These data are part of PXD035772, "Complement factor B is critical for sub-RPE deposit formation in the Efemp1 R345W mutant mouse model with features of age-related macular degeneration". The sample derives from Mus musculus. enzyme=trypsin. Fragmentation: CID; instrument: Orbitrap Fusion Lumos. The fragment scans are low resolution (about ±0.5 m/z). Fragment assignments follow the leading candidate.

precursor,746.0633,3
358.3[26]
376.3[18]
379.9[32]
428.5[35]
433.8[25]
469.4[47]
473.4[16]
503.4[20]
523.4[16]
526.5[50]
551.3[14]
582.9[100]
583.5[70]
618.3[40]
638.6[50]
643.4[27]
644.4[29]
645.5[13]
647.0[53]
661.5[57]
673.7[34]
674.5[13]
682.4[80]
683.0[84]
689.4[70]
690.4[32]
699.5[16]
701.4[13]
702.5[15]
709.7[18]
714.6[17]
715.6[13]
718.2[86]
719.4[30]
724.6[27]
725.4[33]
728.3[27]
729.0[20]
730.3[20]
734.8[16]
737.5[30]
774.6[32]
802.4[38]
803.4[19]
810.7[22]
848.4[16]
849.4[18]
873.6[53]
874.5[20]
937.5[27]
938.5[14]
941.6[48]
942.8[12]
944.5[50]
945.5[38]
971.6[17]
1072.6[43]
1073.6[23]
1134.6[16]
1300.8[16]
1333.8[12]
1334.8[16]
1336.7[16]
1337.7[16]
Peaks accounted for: 503.4 -> y4; 618.3 -> y5 +D; 689.4 -> y6 +A; 802.4 -> y7 +I; 873.6 -> y8 +A; 944.5 -> y9 +A; 1072.6 -> y10 +Q; 358.3 -> b2(2+) +(+229.16)-K(+229.16)Q; 433.8 -> b3(2+) +C(+47.98); 937.5 -> b4 +A; 469.4 -> b4(2+); 526.5 -> b5(2+) +N; 582.9 -> b6(2+) +L; 647.0 -> b7(2+) +Q; 682.4 -> b8(2+) +A; 718.2 -> b9(2+) +A; 774.6 -> b10(2+) +I; 849.4 -> b3-17; 690.4 -> y6 13C; 803.4 -> y7 13C; 874.5 -> y8 13C; 938.5 -> b4 13C; 945.5 -> y9 13C; 1073.6 -> y10 13C
Assignment: (+229.16)-K(+229.16)QC(+47.98)ANLQAAIADAEQR (90%)
PTMs: a TMT 6/10/11-plex tag on the N-terminus, a TMT 6/10/11-plex tag on K1 and trioxidation on C3
Formula: C86[13C]8H160N26[15N]2O32S
Calculated monoisotopic mass: 2235.1683 Da
Matched intensity: 50%
Bond coverage: 11 of 15
Precursor neutral mass: 2235.168 Da
Order not fixed by the main ion series: K1-Q2, A13-R16